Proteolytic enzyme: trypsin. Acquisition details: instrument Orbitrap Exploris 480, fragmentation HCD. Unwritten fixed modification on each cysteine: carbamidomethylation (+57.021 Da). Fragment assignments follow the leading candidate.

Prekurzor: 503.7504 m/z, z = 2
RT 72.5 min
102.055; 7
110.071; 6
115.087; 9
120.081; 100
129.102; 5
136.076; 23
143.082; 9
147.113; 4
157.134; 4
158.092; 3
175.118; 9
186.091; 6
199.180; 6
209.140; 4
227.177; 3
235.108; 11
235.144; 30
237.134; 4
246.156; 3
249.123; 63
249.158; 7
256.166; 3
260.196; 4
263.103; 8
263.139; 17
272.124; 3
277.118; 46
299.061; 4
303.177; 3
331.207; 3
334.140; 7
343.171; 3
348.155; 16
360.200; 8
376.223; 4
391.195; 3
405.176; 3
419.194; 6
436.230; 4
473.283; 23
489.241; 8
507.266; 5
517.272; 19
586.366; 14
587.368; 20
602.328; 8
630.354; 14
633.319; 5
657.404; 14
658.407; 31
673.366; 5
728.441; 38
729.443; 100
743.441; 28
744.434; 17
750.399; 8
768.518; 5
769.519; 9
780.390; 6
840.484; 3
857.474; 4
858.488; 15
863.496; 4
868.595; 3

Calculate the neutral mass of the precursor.
By the relation M = (m/z − 1.00728) × 2, M is 1005.486 Da.

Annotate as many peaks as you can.
175.118 (y1 +R) | 303.177 (y3 +AG) | 489.241 (y5 +GE) | 602.328 (y6 +L) | 673.366 (y7 +A) | 263.103 (b2 +DF) | 334.140 (b3 +A) | 405.176 (b4 +A) | 158.092 (y1-17) | 235.108 (a2) | 102.055 (immonium E) | 120.081 (immonium F)

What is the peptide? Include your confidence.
{"DFAALGEAGR": "good"}
Probable second peptide in the scan: FEAAILNAR, 2+, precursor 502.78. Ions: 246.156 (y2) | 277.118 (b2) | 348.155 (b3) | 360.200 (y3) | 419.194 (b4) | 473.283 (y4) | 586.366 (y5) | 657.404 (y6) | 728.441 (y7)